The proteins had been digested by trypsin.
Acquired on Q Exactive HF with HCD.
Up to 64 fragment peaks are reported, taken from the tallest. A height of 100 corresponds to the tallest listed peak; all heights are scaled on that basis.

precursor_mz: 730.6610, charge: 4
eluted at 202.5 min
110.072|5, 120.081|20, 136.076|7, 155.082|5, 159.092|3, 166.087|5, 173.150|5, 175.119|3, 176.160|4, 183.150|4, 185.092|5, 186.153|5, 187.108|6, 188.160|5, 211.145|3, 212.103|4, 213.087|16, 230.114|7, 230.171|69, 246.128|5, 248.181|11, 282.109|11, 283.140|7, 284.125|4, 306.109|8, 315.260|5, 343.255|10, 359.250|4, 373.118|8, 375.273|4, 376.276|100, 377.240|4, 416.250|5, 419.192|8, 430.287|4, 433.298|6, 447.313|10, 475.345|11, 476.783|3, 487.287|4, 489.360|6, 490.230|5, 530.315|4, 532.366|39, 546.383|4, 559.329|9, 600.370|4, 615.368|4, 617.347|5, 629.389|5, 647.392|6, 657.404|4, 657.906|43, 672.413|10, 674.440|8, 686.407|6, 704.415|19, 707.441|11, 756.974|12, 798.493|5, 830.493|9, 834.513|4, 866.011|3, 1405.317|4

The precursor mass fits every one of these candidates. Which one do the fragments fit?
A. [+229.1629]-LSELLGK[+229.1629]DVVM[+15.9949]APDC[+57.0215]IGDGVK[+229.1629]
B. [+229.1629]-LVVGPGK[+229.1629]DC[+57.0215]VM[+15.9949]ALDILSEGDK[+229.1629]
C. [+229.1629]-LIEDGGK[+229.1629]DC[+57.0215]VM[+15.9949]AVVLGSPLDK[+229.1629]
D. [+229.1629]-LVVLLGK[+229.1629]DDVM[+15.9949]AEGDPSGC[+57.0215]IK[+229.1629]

[+229.1629]-LSELLGK[+229.1629]DVVM[+15.9949]APDC[+57.0215]IGDGVK[+229.1629], labeled A. b and y ions matched: 14 for A, 2 for B, 2 for C and 3 for D.

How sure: high, 99%
Fragment annotation: 185.092 (internal PD-CO) | 213.087 (internal PD) | 230.171 (cleaved tag) | 284.125 (internal APD) | 315.260 (a1) | 343.255 (b1) | 359.250 (y1-NH3) | 373.118 (internal PDC[+57.0215]) | 376.276 (y1) | 430.287 (b2) | 475.345 (y2) | 530.315 (internal GK[+229.1629]D) | 532.366 (y3) | 559.329 (b3) | 629.389 (y4-H2O) | 647.392 (y4) | 657.906 (b8^2+) | 672.413 (b4) | 686.407 (y5-H2O) | 704.415 (y5) | 707.441 (b9^2+) | 756.974 (b10^2+) | 830.493 (b11^2+) | 866.011 (b12^2+)